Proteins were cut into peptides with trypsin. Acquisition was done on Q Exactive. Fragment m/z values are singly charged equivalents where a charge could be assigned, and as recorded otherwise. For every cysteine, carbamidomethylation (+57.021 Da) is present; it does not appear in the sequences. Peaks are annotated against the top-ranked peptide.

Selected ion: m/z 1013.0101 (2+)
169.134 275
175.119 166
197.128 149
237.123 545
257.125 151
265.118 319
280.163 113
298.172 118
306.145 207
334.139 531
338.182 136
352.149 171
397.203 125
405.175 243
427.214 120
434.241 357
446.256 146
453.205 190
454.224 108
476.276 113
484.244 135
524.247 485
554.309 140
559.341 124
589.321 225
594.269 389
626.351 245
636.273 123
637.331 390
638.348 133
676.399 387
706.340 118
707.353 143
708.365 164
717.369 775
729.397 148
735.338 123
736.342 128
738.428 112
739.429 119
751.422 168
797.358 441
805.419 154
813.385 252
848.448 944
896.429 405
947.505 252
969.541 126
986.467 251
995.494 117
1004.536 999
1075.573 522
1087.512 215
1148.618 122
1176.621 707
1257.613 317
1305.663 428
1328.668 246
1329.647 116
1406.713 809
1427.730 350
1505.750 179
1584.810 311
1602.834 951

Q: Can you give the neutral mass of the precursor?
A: 2024.006 Da, where the mass equals 2 times (m/z − 1.00728).

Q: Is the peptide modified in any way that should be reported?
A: No modifications to list.

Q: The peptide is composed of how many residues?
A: Residue count: 20.

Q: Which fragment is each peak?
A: y1 = 175.119; y6 = 676.399; y8 = 848.448; y10 = 1004.536; y11 = 1075.573; y12 = 1176.621; y13 = 1305.663; y14 = 1406.713; y16 = 1602.834; b2 = 265.118; b3 = 352.149; y16-H2O = 1584.810; b3-H2O = 334.139; b4-H2O = 405.175; a2 = 237.123; int(PV-CO) = 169.134; int(PV) = 197.128

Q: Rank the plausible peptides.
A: TYSAPVTETAGVGDTVTTVR
Est. probability: 99%

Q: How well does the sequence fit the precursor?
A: Calc. m/z 1013.0104, error -0.3 ppm.

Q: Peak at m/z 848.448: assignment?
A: That's y8 at m/z 848.448, in other words the last 8 residues (GDTVTTVR), charge 1+.

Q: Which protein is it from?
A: Cadherin 1 (A0A4Y6A8A5), residues 1225 to 1244 (shared; other genes: 1).

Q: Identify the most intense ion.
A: m/z 1004.536 is labelled y10, which refers to the last 10 residues (GVGDTVTTVR), charge 1+.